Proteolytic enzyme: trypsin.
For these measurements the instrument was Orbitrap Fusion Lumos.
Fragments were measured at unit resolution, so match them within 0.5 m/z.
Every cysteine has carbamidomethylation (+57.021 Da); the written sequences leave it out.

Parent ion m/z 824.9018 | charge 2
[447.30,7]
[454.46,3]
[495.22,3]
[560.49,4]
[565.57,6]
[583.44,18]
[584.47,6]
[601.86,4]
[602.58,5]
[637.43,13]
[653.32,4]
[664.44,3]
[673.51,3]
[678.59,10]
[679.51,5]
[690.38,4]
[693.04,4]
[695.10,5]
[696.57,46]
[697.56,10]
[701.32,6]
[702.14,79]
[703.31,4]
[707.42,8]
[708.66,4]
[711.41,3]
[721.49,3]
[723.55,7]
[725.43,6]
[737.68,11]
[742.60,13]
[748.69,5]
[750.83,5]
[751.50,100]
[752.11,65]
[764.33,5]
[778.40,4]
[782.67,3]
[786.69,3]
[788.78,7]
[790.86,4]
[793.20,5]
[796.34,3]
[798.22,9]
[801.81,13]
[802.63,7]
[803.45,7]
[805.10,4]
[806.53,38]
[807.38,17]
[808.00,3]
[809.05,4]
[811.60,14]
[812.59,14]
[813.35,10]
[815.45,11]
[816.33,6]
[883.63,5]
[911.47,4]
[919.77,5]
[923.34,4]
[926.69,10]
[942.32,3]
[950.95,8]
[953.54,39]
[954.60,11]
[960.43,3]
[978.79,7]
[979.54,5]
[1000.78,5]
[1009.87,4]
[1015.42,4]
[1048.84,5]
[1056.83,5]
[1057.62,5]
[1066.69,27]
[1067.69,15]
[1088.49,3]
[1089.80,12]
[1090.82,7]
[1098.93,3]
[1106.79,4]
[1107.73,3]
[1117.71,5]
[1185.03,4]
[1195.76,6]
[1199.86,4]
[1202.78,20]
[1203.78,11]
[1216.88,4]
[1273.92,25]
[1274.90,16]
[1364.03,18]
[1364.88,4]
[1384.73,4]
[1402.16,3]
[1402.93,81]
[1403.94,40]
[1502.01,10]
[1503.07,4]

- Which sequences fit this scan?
  1) ALTPAEIDDYLAEVE - very high

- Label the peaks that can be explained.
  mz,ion
1402.93,b13
696.57,b7
1403.94,b13 M+1
953.54,y8
1066.69,y9
1273.92,b12
1202.78,b11
583.44,b6
1274.90,b12 M+1
1067.69,y9 M+1
811.60,b8
1089.80,b10
1203.78,b11 M+1
954.60,y8 M+1
1502.01,b14
926.69,b9
678.59,b7-H2O
697.56,b7 M+1
1090.82,b10 M+1
723.55,y6
447.30,y4
584.47,b6 M+1
1195.76,y10
679.51,b7-H2O M+1
560.49,y5
1503.07,b14 M+1
454.46,b5

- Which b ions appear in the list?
  b5, b6, b7, b8, b9, b10, b11, b12, b13 and b14.

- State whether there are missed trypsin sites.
  The peptide contains none.

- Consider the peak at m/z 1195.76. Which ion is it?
  The peak at m/z 1195.76 is the ion y10, which here means the last 10 residues (EIDDYLAEVE), charge 1+.